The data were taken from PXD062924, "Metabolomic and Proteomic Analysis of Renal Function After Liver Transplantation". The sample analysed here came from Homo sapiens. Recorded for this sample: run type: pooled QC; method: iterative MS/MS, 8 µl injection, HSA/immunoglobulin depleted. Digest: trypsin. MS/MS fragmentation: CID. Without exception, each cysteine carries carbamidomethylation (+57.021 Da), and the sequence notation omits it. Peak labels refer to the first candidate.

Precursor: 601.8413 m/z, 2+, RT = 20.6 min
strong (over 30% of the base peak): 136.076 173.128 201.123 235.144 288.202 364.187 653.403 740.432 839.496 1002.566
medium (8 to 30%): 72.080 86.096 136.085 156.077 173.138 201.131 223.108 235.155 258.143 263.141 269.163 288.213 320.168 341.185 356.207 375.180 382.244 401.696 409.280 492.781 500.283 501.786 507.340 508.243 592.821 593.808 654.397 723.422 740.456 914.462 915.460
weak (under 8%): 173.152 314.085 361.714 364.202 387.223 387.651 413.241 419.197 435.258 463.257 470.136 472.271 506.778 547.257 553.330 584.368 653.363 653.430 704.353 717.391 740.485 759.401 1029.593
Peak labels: 156.077 is y1 +H, 269.163 is y2 +L, 382.244 is y3 +I, 653.403 is y6 +ATV, 740.432 is y7 +S, 839.496 is y8 +V, 1002.566 is y9 +Y, 501.786 is y9²⁺, 201.123 is b2 +SL, 364.187 is b3 +Y, 463.257 is b4 +V, 361.714 is y7-H2O²⁺, 492.781 is y9-H2O²⁺, 1029.593 is b10-H2O, 173.128 is a2, 435.258 is a4, 235.144 is internal YV-CO, 263.141 is internal YV, 72.080 is imm. V, 86.096 is imm. L/I, 136.076 is imm. Y
Ranked matches:
#1 SLYVSATVILH: 0.99
Formula: C56H91N13O16; Theoretical neutral mass: 1201.6707 Da; Error: -2.2 ppm; Matched intensity: 63%; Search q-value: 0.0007; Taxon: Homo sapiens; Measured neutral mass: 1201.668 Da